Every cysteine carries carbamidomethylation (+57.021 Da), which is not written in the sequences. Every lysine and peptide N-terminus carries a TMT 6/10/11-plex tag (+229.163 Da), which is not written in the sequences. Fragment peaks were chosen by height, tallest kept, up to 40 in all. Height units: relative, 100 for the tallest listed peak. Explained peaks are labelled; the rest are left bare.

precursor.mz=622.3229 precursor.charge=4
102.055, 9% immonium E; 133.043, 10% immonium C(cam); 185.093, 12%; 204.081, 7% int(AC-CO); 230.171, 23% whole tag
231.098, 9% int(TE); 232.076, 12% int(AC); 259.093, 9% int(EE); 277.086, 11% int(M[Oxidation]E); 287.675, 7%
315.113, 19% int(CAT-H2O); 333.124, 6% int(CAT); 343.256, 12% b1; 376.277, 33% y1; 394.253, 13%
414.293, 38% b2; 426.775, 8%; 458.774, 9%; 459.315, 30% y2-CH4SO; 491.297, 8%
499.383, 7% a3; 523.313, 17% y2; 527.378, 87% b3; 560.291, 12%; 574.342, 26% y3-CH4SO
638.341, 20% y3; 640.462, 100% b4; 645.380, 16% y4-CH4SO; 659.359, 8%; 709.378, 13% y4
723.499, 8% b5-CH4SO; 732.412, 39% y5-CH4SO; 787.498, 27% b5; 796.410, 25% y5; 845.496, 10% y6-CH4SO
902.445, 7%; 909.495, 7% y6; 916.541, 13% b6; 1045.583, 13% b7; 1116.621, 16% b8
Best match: LALLM[Oxidation]EEACATEISADM[Oxidation]K
Match probability: 99%
Mods: oxidation on M5 and oxidation on M17; Monoisotopic mass: 2485.2520 Da; Bond coverage: 14 of 17; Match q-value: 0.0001; Order not fixed by the main ion series: C9-E12

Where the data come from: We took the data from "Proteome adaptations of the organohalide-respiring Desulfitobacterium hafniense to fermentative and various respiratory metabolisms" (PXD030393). The specimen is from Desulfitobacterium hafniense DCB-2. Sample conditions: strain: DCB-2; material: cells; extract: OFF-Gel peptide fraction; fraction: 01. The proteins were cleaved with trypsin. MS2 spectra: HCD, acquired on Orbitrap Fusion Lumos.